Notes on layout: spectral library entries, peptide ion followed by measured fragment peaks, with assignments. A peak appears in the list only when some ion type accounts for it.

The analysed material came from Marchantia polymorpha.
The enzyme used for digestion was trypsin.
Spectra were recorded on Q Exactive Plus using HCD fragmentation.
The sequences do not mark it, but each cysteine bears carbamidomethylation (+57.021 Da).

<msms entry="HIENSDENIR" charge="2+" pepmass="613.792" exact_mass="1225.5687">
<mz>223.155 976.432 110.072 251.150 1089.515 847.389 175.119 531.287 362.182 228.134 958.416 604.788 402.245 696.292 271.176 380.194 200.139 830.355</mz>
<intensity>100 96 86 51 43 21 19 18 16 10 7 6 6 4 4 4 3 3</intensity>
<ion>"a2" "y8" "Imm-H" "b2" "y9" "y7" "y1" "y4" "b3-H2O" "NI internal" "y8-H2O" "prec-H2O 2+" "y3" "b6" "y2-NH3" "b3" "NI-CO internal" "y7-NH3"</ion>
</msms>
Match confidence: 99%